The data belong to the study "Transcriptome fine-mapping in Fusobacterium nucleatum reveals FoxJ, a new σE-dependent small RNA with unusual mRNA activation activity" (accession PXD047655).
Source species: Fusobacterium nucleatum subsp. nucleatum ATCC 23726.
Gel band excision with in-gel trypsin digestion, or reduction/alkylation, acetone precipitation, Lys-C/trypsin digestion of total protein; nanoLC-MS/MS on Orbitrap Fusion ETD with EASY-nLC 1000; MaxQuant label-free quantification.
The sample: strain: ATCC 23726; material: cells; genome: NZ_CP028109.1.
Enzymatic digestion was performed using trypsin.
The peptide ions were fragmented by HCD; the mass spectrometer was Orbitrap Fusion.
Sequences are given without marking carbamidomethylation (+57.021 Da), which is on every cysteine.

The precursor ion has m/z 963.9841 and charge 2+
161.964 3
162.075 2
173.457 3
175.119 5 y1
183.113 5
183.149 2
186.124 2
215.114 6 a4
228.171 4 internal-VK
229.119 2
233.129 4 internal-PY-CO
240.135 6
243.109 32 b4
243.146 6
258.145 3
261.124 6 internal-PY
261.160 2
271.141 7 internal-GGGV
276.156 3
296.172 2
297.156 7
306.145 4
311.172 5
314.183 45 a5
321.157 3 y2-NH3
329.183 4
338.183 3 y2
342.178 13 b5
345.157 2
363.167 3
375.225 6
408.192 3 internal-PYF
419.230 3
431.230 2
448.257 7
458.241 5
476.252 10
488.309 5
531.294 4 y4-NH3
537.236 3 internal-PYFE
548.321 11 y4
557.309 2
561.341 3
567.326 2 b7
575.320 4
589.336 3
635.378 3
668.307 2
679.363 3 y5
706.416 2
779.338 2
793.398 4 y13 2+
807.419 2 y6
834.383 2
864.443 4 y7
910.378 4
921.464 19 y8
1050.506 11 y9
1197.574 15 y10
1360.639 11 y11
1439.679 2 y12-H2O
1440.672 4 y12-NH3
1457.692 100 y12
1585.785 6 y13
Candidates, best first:
1. AGGGVKPYFEGGQMPIYR, confident
Elemental formula: C88H131N23O24S
Calculated mass: 1925.9458 Da
Explained intensity: 72%
Bonds covered: 13 of 17
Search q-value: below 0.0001
Precursor neutral mass: 1925.954 Da